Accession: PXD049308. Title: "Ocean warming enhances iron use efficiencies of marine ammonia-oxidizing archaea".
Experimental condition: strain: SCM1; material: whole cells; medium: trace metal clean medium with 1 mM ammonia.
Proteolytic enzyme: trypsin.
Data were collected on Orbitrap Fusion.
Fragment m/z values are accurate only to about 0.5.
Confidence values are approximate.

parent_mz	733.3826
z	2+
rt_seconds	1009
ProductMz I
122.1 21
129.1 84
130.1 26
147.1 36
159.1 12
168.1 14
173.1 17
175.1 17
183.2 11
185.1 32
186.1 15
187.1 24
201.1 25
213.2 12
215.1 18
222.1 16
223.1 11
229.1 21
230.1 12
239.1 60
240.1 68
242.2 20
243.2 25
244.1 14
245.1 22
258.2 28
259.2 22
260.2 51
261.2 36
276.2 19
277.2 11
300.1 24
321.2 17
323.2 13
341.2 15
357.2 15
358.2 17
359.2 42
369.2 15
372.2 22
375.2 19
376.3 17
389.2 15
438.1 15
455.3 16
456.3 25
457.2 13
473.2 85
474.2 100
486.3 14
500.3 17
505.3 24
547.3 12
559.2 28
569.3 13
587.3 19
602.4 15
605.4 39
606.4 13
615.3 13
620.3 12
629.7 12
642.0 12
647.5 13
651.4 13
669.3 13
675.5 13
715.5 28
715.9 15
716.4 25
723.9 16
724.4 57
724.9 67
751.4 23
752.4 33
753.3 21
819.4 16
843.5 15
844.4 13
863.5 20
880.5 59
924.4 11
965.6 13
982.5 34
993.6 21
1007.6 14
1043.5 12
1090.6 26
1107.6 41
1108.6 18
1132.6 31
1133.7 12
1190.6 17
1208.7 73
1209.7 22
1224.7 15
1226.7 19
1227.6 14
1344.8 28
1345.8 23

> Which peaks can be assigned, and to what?
147.1 → y1
276.2 → y2
389.2 → y3
605.4 → y5
752.4 → y6
880.5 → y7
993.6 → y8
1107.6 → y9
1208.7 → y10
258.2 → b2
359.2 → b3
473.2 → b4
1190.6 → b10
129.1 → y1-H2O
500.3 → y4-H2O
587.3 → y5-H2O
863.5 → y7-NH3
1090.6 → y9-NH3
240.1 → b2-H2O
341.2 → b3-H2O
455.3 → b4-H2O
456.3 → b4-NH3
569.3 → b5-NH3
843.5 → b7-H2O
724.4 → precursor-H2O(2+)
606.4 → y5+i
753.3 → y6+i
1108.6 → y9+i
1209.7 → y10+i

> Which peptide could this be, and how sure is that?
EKTNLQFSEIEK [very strong]

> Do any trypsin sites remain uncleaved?
Cleavage did not occur after K2; the total is 1.

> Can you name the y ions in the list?
y1, y2, y3, y5, y6, y7, y8, y9 and y10.

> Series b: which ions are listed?
b2, b3, b4 and b10.